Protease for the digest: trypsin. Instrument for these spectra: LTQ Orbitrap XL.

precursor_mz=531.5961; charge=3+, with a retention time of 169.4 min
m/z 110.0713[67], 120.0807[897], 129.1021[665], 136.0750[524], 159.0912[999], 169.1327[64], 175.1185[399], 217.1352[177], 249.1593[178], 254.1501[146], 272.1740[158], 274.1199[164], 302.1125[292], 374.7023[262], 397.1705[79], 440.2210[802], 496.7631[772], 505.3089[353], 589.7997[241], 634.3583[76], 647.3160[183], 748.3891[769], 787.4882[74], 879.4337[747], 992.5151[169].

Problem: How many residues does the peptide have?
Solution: Residue count: 13.

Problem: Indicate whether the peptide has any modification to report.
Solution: None to report.

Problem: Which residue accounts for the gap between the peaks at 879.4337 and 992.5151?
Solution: A difference of 113.0814 is observed; it matches leucine or isoleucine (L/I), residue mass 113.0841.

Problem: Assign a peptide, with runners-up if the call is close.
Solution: EGLDWLMNETTKR
Match confidence: confident

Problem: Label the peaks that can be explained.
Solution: 175.1185 = y1 | 505.3089 = y4 | 634.3583 = y5 | 748.3891 = y6 | 374.7023 = y6^2 | 879.4337 = y7 | 440.2210 = y7^2 | 992.5151 = y8 | 496.7631 = y8^2 | 589.7997 = y9^2 | 647.3160 = y10^2 | 397.1705 = b4-H2O | 274.1199 = internal DW-CO | 302.1125 = internal DW | 159.0912 = imm. W

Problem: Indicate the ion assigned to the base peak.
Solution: m/z 159.0912: imm. W, the immonium ion of tryptophan.

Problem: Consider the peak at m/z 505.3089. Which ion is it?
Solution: Identity of m/z 505.3089: y4 - the last 4 residues (TTKR), charge 1+.